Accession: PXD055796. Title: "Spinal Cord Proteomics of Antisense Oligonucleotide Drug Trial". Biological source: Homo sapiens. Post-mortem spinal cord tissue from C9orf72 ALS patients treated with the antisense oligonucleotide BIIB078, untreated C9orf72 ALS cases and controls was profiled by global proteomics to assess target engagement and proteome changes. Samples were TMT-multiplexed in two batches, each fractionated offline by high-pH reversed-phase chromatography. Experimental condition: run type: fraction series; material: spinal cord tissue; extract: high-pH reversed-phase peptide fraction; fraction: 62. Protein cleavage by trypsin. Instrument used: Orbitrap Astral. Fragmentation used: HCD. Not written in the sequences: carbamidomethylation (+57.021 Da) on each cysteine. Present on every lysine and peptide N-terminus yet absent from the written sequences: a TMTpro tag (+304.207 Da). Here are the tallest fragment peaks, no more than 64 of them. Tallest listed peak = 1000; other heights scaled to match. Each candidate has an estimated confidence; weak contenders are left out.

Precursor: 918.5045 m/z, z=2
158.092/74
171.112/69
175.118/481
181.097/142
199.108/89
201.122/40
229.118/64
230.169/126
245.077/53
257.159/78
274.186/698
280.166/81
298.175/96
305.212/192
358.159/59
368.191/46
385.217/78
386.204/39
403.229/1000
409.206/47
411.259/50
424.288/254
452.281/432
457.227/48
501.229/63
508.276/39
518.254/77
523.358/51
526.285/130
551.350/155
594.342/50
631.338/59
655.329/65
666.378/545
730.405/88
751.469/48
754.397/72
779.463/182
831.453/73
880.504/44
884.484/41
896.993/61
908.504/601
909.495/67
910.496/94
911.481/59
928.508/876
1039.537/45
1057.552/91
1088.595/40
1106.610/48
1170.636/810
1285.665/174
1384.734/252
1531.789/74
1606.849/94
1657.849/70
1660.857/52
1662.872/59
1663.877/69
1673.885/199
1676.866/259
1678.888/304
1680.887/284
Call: FVDLEPTVIDEVR
Match confidence: secure
Other contenders: none in contention
Mods: only the fixed ones | Chemical formula: C77[13C]7H135N17[15N]2O26 | Precursor neutral mass: 1834.994 Da | Peptide ends: one end was not made by the enzyme | Order not fixed by the main ion series: none
Explained peaks:
y1-NH3+ 158.092
int PT-CO 171.112
y1+ 175.118
int PT-H2O 181.097
int PT 199.108
int TV 201.122
int DL 229.118
int DE 245.077
y2-NH3+ 257.159
y2+ 274.186
int PTV-H2O 280.166
int PTV 298.175
whole tag 305.212
int DLE 358.159
y3-H2O+ 385.217
y3-NH3+ 386.204
y3+ 403.229
int PTVI 411.259
a1+ 424.288
b1+ 452.281
int VDLE 457.227
y4-NH3+ 501.229
y4+ 518.254
a2+ 523.358
int PTVID 526.285
b2+ 551.350
y5+ 631.338
int PTVIDE 655.329
b3+ 666.378
y6+ 730.405
a4+ 751.469
b4+ 779.463
y7+ 831.453
a5+ 880.504
b5+ 908.504
precursor-H2O++ 909.495
y8-H2O+ 910.496
y8-NH3+ 911.481
y8+ 928.508
y9-H2O+ 1039.537
y9+ 1057.552
b7-H2O+ 1088.595
b7+ 1106.610
y10+ 1170.636
y11+ 1285.665
y12+ 1384.734